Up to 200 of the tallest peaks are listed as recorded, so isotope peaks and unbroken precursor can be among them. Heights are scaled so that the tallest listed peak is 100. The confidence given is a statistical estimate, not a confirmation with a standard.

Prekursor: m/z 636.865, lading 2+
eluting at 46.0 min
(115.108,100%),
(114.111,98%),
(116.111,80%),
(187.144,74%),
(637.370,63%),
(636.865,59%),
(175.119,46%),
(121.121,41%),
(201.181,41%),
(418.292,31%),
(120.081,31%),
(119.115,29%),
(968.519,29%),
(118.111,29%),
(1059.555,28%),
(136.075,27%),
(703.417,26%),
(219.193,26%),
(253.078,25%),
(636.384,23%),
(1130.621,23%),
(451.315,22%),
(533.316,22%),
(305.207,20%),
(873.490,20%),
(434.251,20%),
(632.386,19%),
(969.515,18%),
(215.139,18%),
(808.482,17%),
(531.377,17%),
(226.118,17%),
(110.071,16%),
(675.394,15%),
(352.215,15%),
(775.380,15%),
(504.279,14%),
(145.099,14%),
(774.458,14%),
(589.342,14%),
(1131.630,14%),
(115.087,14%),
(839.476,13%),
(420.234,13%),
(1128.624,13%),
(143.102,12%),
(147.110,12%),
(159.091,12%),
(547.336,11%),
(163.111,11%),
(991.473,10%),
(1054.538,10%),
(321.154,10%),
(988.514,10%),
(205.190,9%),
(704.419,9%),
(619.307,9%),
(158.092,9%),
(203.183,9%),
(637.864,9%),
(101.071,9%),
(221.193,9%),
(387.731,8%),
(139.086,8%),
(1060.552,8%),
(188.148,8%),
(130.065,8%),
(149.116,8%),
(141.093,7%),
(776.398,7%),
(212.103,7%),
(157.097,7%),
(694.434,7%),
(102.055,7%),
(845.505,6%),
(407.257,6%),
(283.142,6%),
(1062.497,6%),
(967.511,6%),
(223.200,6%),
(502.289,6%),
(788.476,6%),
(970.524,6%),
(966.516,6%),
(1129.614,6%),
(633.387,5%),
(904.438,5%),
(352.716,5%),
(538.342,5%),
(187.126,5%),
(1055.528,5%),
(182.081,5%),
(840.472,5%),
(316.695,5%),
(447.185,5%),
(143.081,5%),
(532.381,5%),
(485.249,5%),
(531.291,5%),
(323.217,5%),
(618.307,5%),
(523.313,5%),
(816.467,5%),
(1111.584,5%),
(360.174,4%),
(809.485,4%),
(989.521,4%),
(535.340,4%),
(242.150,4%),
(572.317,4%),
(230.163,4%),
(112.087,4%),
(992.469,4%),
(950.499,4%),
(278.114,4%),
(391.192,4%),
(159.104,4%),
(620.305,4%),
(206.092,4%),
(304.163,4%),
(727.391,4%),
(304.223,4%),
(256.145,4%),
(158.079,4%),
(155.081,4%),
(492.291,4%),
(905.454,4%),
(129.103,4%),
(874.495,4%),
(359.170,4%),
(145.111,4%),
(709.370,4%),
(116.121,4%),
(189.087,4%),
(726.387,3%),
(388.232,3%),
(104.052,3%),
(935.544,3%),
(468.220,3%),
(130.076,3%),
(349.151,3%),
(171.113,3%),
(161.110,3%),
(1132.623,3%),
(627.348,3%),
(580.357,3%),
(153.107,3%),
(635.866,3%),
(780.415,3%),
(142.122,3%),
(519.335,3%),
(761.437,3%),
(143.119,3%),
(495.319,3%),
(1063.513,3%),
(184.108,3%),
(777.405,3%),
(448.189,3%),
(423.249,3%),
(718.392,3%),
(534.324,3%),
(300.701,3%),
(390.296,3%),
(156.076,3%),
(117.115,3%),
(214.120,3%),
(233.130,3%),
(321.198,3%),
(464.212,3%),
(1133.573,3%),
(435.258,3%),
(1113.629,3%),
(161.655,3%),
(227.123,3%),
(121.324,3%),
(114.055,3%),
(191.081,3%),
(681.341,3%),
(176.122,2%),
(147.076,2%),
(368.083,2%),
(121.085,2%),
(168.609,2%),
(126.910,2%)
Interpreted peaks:
  175.119 y1
  485.249 y3
  726.387 y5
  839.476 y6
  420.234 y6(2+)
  434.251 b1
  547.336 b2
  675.394 b3
  788.476 b4
  935.544 b5
  158.092 y1-17
  321.154 y2-17
  468.220 y3-17
  709.370 y5-17
  519.335 a2
  636.865 prec(2+)
  101.071 imm(Q)
  102.055 imm(E)
  112.087 imm(R-17)
  136.075 imm(Y)
  114.111 reporter
  115.108 reporter
  116.111 reporter
  116.121 reporter
  117.115 reporter
  118.111 reporter
  119.115 reporter
  121.121 reporter
  176.122 y1+i
  435.258 b1+i
  637.370 prec(2+)+i
  840.472 y6+i
Best match: [iTRAQ8plex]-ELQLFYR
How sure: fairly high
Other possibilities: none close
Modified residues: an iTRAQ 8-plex tag on the N-terminus | Monoisotopic mass: 1271.7181 Da | Backbone bonds with an ion: 6 of 6 | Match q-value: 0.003 | Source protein: Spectrin alpha chain (C7M84_018870, A0A3R7LUE4) | Position in protein: 1394-1400 | Measured neutral mass: 1271.715 Da

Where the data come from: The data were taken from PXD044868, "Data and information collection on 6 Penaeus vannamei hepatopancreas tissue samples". The material is from Penaeus vannamei. The sample: material: hepatopancreas; treatment: white spot syndrome virus infection; time: 12 h post infection. Proteolytic enzyme: trypsin. Which instrument? Q Exactive HF.